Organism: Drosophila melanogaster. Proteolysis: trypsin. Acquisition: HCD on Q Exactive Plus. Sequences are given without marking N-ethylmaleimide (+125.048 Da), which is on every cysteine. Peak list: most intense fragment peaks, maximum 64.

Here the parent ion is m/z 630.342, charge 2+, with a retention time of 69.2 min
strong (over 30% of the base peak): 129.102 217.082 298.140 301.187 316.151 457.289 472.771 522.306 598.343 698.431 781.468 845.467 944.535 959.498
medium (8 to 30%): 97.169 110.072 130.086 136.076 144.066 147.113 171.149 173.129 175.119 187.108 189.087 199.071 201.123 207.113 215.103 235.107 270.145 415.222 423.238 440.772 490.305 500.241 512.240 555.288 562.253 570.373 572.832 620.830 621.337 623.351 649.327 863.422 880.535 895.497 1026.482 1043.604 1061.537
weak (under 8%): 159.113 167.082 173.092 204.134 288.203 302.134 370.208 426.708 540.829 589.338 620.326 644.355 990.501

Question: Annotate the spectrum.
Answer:
129.102	y1-H2O
130.086	y1-NH3
147.113	y1
173.129	int. TV-CO
187.108	y2-NH3
189.087	a2
199.071	b2-H2O
201.123	int. TV
204.134	y2
217.082	b2
298.140	b3-H2O
301.187	y3
316.151	b3
415.222	b4
423.238	y7++
440.772	y8-CH4SO++
457.289	y4
472.771	y8++
490.305	y9-CH4SO++
522.306	y9++
540.829	y10-CH4SO++
562.253	b5
570.373	y5
572.832	y10++
598.343	precursor-CH4SO++
621.337	precursor-H2O++
698.431	y6
781.468	y7-CH4SO
845.467	y7
880.535	y8-CH4SO
895.497	b8-CH4SO
944.535	y8
959.498	b8
1043.604	y9

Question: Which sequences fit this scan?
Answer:
* DTVVM[Oxidation]QLRPGK, probability 99%

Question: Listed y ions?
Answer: y1, y2, y3, y4, y5, y6, y7, y8, y9 and y10.

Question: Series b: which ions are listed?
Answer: b2, b3, b4, b5 and b8.